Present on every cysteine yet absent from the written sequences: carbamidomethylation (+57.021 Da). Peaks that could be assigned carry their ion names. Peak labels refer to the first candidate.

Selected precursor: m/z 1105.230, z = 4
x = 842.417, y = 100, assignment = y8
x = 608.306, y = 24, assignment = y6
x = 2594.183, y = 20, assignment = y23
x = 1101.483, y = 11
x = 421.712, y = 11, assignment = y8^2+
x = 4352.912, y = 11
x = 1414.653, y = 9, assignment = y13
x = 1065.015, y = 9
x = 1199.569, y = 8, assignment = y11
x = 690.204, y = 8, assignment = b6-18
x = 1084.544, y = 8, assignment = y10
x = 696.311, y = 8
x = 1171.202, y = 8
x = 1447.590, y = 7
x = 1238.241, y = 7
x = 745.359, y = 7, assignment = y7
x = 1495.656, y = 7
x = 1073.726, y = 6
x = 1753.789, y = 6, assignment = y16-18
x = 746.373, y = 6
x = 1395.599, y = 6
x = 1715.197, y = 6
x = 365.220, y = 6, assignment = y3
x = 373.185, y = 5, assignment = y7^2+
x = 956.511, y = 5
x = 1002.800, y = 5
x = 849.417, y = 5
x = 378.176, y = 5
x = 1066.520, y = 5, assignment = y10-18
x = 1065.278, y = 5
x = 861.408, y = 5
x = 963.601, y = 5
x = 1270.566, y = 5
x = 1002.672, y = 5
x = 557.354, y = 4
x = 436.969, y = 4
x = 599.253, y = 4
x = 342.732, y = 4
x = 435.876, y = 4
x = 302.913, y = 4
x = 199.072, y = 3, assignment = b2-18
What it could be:
1. ESDDNM[Oxidation]SLNSDRDESISESYDKLEDINTDELPHGGEAFK (60%)
2. none of these (40%)
Neutral mass: 4416.891 Da

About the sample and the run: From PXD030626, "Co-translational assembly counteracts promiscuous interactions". Organism(s): Saccharomyces cerevisiae. Recorded for this sample: material: affinity pull-down eluate. The enzyme used for digestion was trypsin. Mass spectrometer used: Orbitrap Fusion Lumos. Note that fragments of known charge are reported as if singly charged.